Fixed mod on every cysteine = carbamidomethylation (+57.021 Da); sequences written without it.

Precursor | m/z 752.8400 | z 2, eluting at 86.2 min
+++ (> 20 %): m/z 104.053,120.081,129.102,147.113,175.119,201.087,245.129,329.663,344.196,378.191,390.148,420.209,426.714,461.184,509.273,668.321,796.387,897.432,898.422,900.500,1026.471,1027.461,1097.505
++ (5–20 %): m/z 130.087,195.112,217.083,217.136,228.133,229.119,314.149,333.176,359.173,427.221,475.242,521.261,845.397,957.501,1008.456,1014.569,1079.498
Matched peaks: 147.113 (y1), 333.176 (y3), 420.209 (y4), 521.261 (y5), 668.321 (y6), 796.387 (y7), 897.432 (y8), 1026.471 (y9), 1097.505 (y10), 129.102 (y1-H2O), 130.087 (y1-NH3), 1008.456 (y9-H2O), 1079.498 (y10-H2O), 390.148 (b3-NH3), 461.184 (b4-NH3), 201.087 (internal-AE), 104.053 (immonium M), 120.081 (immonium F)
Rank 1: QFMAETQFTSGEK selected as M+1 0.50; or Q[Deamidated]FMAETQFTSGEK 0.40
The 1 Da shift has two readings: isotope or deamidation.
Protein match: Caprin-1 (CAPRIN1, Q14444)
Protein positions: 298-310

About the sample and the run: Derived from Homo sapiens. Erythroid cells differentiated in culture from cord blood; proteins digested, peptides separated into 4 SCX fractions, label-free LC-MS/MS on Q Exactive. Conditions of this sample: material: erythroid cells differentiated from umbilical cord blood; fraction: SCX fraction 2; method: label-free, Q Exactive. Proteins were digested with trypsin. MS/MS fragmentation: HCD.